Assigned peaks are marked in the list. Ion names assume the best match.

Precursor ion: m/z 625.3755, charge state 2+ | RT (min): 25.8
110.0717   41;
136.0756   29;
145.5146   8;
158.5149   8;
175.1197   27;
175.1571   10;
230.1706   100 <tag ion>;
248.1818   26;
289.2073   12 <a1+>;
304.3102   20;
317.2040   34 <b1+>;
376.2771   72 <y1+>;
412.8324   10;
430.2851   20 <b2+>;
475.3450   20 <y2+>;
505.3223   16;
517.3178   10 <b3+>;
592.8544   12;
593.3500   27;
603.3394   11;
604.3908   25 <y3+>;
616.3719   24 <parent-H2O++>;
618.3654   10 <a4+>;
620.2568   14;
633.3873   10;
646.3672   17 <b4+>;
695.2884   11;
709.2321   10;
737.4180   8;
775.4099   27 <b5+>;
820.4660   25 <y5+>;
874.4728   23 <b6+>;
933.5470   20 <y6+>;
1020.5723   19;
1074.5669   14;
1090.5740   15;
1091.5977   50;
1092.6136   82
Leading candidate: [+229.1629]-SLSEEVK[+229.1629] (prob. 0.99)
Mods: a TMT 6/10/11-plex tag on the N-terminus and a TMT 6/10/11-plex tag on K7
Theoretical neutral mass: 1248.7331 Da
Error: +2.7 ppm
Share of listed intensity explained: 48%
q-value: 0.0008
Protein match: Desmoplakin (Dsp, F1LMV6)
Position in protein: 1411-1417
Neutral mass: 1248.736 Da

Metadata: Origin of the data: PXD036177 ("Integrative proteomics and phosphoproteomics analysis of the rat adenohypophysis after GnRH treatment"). Sample organism: Rattus norvegicus. Experimental condition: material: adenohypophysis; multiplexed conditions: negative control and GnRH (gonadorelin) treated. Digestion enzyme: trypsin. Data were collected with HCD fragmentation on Q Exactive HF.